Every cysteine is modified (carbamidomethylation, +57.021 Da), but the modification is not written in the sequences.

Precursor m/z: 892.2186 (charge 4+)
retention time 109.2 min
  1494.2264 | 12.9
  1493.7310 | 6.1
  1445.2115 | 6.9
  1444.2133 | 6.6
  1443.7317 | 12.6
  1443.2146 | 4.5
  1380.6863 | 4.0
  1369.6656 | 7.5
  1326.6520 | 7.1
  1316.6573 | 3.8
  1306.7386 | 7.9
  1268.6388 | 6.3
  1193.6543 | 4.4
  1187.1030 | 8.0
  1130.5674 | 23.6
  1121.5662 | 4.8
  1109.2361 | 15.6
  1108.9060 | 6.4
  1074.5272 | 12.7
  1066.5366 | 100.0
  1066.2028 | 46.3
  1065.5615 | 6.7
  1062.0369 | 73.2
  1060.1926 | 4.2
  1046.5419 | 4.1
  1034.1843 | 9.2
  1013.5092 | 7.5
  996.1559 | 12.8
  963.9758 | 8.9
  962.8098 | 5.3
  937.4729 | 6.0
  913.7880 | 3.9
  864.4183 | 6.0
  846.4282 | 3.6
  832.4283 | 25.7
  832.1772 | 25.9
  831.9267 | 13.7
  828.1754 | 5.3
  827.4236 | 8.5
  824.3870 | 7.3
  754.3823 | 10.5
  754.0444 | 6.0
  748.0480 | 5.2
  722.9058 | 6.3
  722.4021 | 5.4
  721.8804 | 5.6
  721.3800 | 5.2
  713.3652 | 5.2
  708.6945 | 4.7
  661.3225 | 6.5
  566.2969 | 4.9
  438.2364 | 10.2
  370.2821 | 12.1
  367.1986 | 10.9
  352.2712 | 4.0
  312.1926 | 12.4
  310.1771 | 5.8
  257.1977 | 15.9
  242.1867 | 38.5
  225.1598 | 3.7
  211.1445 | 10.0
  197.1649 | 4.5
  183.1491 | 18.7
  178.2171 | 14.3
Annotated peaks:
y2 +YK: 310.1771
y3 +G: 367.1986
y4 +A: 438.2364
y5 +Q: 566.2969
y6 +F: 713.3652
y13(2+): 721.3800
y15(2+) +PD: 827.4236
y17(2+) +CL: 963.9758
y18(2+) +V: 1013.5092
y19(2+) +P: 1062.0369
y20(2+) +H: 1130.5674
y20(3+): 754.0444
y21(2+) +I: 1187.1030
y22(2+) +Y: 1268.6388
y24(2+) +SD: 1369.6656
y25(2+) +F: 1443.2146
y26(2+) +T: 1493.7310
y26(3+): 996.1559
y28(3+) +PI: 1066.2028
y29(3+) +K: 1108.9060
y29(4+): 831.9267
b2 +LK: 242.1867
b3 +K: 370.2821
b10: 1193.6543
b11 +I: 1306.7386
b12(2+) +H: 722.4021
y20-H2O(2+): 1121.5662
b2-NH3: 225.1598
b3-H2O: 352.2712
int PI-CO: 183.1491
int PI: 211.1445
int KK: 257.1977
int PIT: 312.1926
int PITFSD: 661.3225
y13(2+) iso1: 721.8804
b12(2+) iso1: 722.9058
y20(3+) iso1: 754.3823
y29(4+) iso1: 832.1772
y29(4+) iso2: 832.4283
y28(3+) iso1: 1066.5366
y29(3+) iso1: 1109.2361
y26(2+) iso1: 1494.2264
Match: LKKPITFSDYIHPVCLPDRETAASLFQAGYK [secure, 99%]
PTMs: only the fixed ones; Calculated mass: 3564.8439 Da; Backbone bonds with an ion: 18 of 30; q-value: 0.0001; Precursor neutral mass: 3564.845 Da; Residues the ladder does not order: L1-K2, P4-I5, S8-D9, C15-L16, P17-D18, R19-L25, Y30-K31

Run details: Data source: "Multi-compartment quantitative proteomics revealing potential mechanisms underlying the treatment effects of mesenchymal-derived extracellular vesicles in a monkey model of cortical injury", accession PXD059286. Source organism: Macaca mulatta. Conditions of this sample: material: depleted plasma; health: cortical injury of primary motor cortex; time: 14 days after injury (before second infusion). Digestion: trypsin. For these measurements the instrument was Orbitrap Fusion Lumos and fragmentation was done by HCD.